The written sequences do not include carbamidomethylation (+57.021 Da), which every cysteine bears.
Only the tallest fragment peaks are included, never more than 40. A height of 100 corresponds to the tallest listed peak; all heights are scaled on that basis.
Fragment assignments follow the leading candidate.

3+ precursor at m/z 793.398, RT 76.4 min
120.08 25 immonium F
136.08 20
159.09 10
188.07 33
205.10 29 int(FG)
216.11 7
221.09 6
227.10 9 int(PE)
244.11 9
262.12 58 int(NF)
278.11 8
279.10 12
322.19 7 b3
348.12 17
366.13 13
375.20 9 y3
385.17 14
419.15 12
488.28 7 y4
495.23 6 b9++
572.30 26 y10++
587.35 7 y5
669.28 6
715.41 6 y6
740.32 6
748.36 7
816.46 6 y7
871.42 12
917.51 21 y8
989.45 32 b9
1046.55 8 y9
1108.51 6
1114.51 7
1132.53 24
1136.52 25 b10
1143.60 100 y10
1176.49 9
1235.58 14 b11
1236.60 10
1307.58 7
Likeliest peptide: IAHFSNFGDFVPETTQVLAER
P(correct): 0.99
Runners-up: none
Monoisotopic mass: 2377.1703 Da | Matched intensity: 61% | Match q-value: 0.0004 | Precursor neutral mass: 2377.172 Da | Residues whose order the peaks leave open: I1-H3, F4-D9, A19-R21

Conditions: Peptides were produced with trypsin as the protease. Acquisition details: instrument Q Exactive, fragmentation HCD.